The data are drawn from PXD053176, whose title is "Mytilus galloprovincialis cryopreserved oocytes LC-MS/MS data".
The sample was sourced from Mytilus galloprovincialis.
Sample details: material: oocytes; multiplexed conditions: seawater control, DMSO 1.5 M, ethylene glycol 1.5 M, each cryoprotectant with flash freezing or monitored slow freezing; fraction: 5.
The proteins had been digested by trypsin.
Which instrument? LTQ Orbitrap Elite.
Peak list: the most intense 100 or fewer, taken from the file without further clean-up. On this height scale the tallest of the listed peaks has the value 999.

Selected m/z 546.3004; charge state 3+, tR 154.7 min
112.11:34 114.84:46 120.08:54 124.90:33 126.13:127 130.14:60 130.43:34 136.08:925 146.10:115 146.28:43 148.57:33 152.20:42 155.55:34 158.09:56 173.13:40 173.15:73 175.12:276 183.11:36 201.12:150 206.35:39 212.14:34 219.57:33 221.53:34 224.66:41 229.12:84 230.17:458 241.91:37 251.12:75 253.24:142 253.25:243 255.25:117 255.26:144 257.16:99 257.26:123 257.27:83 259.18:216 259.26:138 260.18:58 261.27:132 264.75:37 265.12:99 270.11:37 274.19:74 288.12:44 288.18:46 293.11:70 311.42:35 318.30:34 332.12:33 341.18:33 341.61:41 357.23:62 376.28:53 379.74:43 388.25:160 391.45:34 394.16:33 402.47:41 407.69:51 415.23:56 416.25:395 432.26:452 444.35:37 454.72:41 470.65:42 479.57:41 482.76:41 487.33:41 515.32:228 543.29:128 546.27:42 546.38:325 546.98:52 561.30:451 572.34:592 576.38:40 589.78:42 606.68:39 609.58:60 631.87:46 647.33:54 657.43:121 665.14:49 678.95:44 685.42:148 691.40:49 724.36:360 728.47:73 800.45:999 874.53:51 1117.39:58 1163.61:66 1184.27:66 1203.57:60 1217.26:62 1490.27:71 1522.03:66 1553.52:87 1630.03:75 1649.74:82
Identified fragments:
- 800.45: b_5
- 136.08: imm Y
- 572.34: b_3
- 230.17: tag ion
- 432.26: y_4
- 561.30: y_5
- 416.25: b_1
- 724.36: y_6
- 175.12: y_1
- 515.32: b_2
- 388.25: a_1
- 201.12: int TV
- 685.42: b_4
- 543.29: y_5-H2O
- 126.13: reporter ion
- 657.43: a_4
- 265.12: int YE-CO
- 257.16: y_2-NH3
- 229.12: int LD
- 274.19: y_2
- 293.11: int YE
- 357.23: y_3-H2O
- 130.14: reporter ion
- 158.09: y_1-NH3
- 415.23: y_4-NH3
- 288.12: int EGT
- 487.33: a_2
- 173.13: int TV-CO
- 270.11: int EGT-H2O
- 183.11: int TV-H2O
Candidate: [TMT6plex]-WVGLDLYEGTVR (confidence 99%)
Modifications: a TMT 6/10/11-plex tag on the N-terminus
Chemical formula: C73[13C]4H118N17[15N]O21
Calculated mass: 1635.8823 Da
Share of listed intensity explained: 60%
Species: Mytilus galloprovincialis
Order taken from the database: G9-T10